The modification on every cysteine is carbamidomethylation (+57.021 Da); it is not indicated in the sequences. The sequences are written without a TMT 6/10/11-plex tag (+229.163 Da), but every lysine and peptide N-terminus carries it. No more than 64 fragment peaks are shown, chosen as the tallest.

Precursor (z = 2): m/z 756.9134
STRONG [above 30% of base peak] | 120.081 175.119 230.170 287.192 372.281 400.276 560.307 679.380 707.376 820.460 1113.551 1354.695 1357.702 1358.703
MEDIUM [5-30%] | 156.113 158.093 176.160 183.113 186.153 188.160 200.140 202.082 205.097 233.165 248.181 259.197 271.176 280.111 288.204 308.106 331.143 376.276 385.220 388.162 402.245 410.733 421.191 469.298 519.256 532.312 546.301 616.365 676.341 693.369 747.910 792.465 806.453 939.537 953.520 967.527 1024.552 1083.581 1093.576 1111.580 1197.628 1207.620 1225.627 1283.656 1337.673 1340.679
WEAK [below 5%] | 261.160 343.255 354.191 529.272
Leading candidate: GLCFLFGSNLR (secure, 99%)
Precursor error: +0.1 ppm
Explained intensity: 72%
Bond coverage: 10 of 10
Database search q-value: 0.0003
Source protein: Integrin alpha-M (ITGAM, P11215)
Matched peaks: imm(F) (120.08); y1-17 (158.09); y1 (175.12); int(SN) (202.08); int(FG) (205.10); whole tag (230.17); int(FL-28) (233.17); a1 (259.20); int(FL) (261.16); y2-17 (271.18); int(CF-28) (280.11); b1 (287.19); y2 (288.20); int(CF) (308.11); a2 (372.28); y3-17 (385.22); b2 (400.28); y3 (402.25); int(LCF) (421.19); y5-17 (529.27); a3 (532.31); y5 (546.30); b3 (560.31); y6-17 (676.34); a4 (679.38); y6 (693.37); b4 (707.38); prec-18^2 (747.91); a5 (792.47); y7 (806.45); b5 (820.46); a6 (939.54); y8 (953.52); b6 (967.53); b7 (1024.55); a8 (1083.58); b8-18 (1093.58); b8 (1111.58); y9 (1113.55); a9 (1197.63); b9-18 (1207.62); b9 (1225.63)

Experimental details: The origin of the sample is Homo sapiens. Recorded for this sample: material: lung tissue; clinical group: never-smoker lung adenocarcinoma without EGFR or ALK alteration; extract: tryptic peptides, high-pH reversed-phase fraction, global proteome; fraction: 8. Digestion: trypsin. Instrument: Q Exactive (fragmentation by HCD).